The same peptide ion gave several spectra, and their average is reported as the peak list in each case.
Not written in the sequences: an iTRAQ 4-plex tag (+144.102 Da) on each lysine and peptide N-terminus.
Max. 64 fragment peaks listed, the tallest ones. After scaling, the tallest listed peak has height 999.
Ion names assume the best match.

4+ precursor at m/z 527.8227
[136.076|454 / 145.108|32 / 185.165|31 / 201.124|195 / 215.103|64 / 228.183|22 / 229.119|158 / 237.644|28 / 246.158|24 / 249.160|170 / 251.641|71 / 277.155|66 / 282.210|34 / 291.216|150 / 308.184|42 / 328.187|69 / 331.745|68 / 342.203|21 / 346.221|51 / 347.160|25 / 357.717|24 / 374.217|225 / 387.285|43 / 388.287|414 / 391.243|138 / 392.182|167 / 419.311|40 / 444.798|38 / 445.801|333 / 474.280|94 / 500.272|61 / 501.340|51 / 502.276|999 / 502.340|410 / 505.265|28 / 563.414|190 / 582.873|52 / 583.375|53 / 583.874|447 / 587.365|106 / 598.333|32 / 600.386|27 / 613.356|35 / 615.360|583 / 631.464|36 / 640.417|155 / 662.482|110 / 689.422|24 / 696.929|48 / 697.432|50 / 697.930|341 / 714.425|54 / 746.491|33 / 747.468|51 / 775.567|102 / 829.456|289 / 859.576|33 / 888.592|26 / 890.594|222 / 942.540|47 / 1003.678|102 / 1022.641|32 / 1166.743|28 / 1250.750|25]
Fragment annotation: {"136.08": "imm(Y)", "145.11": "intact tag", "201.12": "internal DL-CO", "215.10": "internal VD", "229.12": "internal DL", "246.16": "b1", "249.16": "internal LY-CO", "277.16": "internal LY", "282.21": "y2^2", "291.22": "y1", "328.19": "internal LVD", "331.75": "y3^2", "342.20": "internal IDL", "346.22": "a3", "374.22": "b3", "388.29": "y4^2", "392.18": "internal DLY", "445.80": "y5^2", "474.28": "a4", "502.28": "b4", "502.34": "y6^2", "505.27": "internal DLYI", "563.41": "y2", "583.87": "y7^2", "587.37": "a5", "598.33": "b5-NH3", "600.39": "internal DLVK", "615.36": "b5", "640.42": "y8^2", "662.48": "y3", "689.42": "y9-NH3^2", "697.93": "y9^2", "714.43": "b6", "747.47": "y10^2", "775.57": "y4", "829.46": "b7", "890.59": "y5", "942.54": "b8", "1003.68": "y6", "1166.74": "y7"}
Peptide: TGAQLVDLYIDLVKK
Confidence: 0.99
PTMs: only the fixed ones
Monoisotopic mass: 2107.2618 Da
Matched intensity: 87%
Protein: Enolase (ENO, Q8IJN7)
Residues the ladder does not order: G2-A3

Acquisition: The sample under study is from Plasmodium falciparum. Precursors were fragmented using HCD.